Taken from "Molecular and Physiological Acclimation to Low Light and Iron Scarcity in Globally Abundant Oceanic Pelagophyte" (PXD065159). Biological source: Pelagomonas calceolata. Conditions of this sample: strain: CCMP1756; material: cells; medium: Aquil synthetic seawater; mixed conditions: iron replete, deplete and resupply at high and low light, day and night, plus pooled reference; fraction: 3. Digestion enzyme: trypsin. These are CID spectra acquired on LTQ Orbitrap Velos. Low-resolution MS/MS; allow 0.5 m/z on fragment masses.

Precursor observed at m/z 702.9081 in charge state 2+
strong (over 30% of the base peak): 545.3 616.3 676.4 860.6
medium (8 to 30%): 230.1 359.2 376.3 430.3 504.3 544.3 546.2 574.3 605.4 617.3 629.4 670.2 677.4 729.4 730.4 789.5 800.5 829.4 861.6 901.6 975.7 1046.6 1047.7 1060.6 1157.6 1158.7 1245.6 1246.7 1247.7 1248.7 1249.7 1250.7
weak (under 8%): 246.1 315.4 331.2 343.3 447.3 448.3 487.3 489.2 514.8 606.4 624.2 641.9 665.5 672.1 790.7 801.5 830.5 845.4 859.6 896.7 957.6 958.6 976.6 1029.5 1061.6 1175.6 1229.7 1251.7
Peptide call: [TMT6plex]-EADAIATQK[TMT6plex] (very high, 99%)
Formula: C55[13C]8H107N13[15N]2O20; Calculated mass: 1403.8026 Da; Bonds covered: 8 of 8; Organism: Pelagomonas calceolata; Order taken from the database: none
Assigned peaks: 376.3 -> y1 +K[TMT6plex], 504.3 -> y2 +Q, 605.4 -> y3 +T, 676.4 -> y4 +A, 789.5 -> y5 +I, 860.6 -> y6 +A, 975.7 -> y7 +D, 1046.6 -> y8 +A, 359.2 -> b1 +[TMT6plex]-E, 430.3 -> b2 +A, 545.3 -> b3 +D, 616.3 -> b4 +A, 729.4 -> b5 +I, 800.5 -> b6 +A, 901.6 -> b7 +T, 1029.5 -> b8 +Q, 487.3 -> y2-17, 957.6 -> y7-18, 331.2 -> a1, 546.2 -> b3 M+1, 606.4 -> y3 M+1, 617.3 -> b4 M+1, 677.4 -> y4 M+1, 730.4 -> b5 M+1, 790.7 -> y5 M+1, 801.5 -> b6 M+1, 861.6 -> y6 M+1, 976.6 -> y7 M+1, 1047.7 -> y8 M+1